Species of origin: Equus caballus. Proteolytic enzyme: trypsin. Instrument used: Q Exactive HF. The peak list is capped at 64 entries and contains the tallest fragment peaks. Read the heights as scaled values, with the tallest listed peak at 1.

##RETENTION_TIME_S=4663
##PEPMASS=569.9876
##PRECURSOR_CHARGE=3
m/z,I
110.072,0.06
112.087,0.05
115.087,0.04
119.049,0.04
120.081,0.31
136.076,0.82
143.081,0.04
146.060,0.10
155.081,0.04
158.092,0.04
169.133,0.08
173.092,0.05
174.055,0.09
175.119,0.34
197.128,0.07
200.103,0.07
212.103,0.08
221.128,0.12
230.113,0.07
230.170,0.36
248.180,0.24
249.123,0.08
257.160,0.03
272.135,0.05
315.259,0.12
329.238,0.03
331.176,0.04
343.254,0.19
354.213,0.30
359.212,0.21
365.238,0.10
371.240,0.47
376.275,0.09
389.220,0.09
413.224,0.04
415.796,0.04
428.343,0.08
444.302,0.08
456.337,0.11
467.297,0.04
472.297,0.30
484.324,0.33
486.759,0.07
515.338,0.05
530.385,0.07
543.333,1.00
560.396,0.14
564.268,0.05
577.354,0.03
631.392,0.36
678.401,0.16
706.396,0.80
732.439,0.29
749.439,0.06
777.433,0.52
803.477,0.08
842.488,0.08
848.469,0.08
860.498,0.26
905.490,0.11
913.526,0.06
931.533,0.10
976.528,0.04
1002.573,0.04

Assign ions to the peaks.
| m/z | ion |
|---|---|
| 175.12 | y1 +R |
| 371.24 | y3 +PV |
| 484.32 | y4 +L |
| 631.39 | y5 +F |
| 732.44 | y6 +T |
| 803.48 | y7 +A |
| 860.50 | y8 +G |
| 931.53 | y9 +A |
| 1002.57 | y10 +A |
| 359.21 | b1 +(+229.16)-E |
| 472.30 | b2 +I |
| 543.33 | b3 +A |
| 706.40 | b4 +Y |
| 777.43 | b5 +A |
| 848.47 | b6 +A |
| 905.49 | b7 +G |
| 976.53 | b8 +A |
| 158.09 | y1-NH3 |
| 257.16 | y2-NH3 |
| 354.21 | y3-NH3 |
| 467.30 | y4-NH3 |
| 842.49 | y8-H2O |
| 913.53 | y9-H2O |
| 444.30 | a2 |
| 515.34 | a3 |
| 678.40 | a4 |
| 749.44 | a5 |
| 115.09 | internal-AA-CO |
| 143.08 | internal-AA |
| 155.08 | internal-AT-H2O |
| 169.13 | internal-PV-CO |
| 173.09 | internal-AT |
| 197.13 | internal-PV |
| 200.10 | internal-AAG |
| 212.10 | internal-GAT-H2O |
| 221.13 | internal-TF-CO |
| 230.11 | internal-GAT |
| 249.12 | internal-TF |
| 112.09 | imm R-NH3 |
| 120.08 | imm F |
| 136.08 | imm Y |
| 230.17 | cleaved tag |

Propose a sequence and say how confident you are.
(+229.16)-EIAYAAGATFLPVR
Confidence in the match: 0.99